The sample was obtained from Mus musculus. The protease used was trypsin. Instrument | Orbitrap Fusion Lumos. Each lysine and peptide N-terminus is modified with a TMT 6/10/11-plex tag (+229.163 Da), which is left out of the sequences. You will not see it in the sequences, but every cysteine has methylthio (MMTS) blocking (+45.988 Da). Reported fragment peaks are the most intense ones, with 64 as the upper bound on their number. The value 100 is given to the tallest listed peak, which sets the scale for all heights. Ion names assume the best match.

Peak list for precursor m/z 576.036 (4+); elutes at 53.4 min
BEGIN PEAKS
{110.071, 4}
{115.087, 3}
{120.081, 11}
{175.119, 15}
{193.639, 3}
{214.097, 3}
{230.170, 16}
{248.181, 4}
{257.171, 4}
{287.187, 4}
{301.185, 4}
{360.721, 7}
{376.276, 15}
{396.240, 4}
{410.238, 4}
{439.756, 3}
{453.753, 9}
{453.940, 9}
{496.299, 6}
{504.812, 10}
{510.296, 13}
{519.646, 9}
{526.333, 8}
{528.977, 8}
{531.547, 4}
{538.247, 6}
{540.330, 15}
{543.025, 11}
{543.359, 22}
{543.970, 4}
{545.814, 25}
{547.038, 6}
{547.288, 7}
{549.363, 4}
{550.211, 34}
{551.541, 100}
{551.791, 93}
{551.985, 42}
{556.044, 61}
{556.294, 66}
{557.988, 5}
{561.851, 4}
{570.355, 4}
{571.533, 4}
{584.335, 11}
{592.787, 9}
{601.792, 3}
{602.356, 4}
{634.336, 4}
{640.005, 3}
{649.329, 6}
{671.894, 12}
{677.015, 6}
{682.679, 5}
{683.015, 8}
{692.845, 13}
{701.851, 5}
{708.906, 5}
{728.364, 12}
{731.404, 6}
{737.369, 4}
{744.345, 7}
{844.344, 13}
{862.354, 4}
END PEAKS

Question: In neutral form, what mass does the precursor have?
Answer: By the relation M = (m/z − 1.00728) × 4, M is 2300.115 Da.

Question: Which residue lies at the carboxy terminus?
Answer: Arginine, written R.

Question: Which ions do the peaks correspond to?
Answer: y1 (175.119), y4 (550.211), b1^2 (193.639), b3^2 (301.185), b5^2 (410.238), b6^2 (453.753), b7^2 (510.296), b8^2 (545.814), b9^2 (602.356), b10^3 (453.940), b12^3 (528.977), y7-H3PO4 (844.344), y10-H3PO4^2 (592.787), y11-H3PO4^2 (649.329), y12-H3PO4^2 (692.845), y13-H3PO4^2 (728.364), b3-NH3 (584.335), b4-NH3 (731.404), b10-NH3^2 (671.894), precursor-H3PO4^4 (551.541), precursor-H2O^4 (571.533), imm(F) (120.081), cleaved tag (230.170), precursor-H3PO4^4+i (551.791)

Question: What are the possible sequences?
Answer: RQSFASLALRPQS[+79.9663]PCER
Chance of being right: 0.99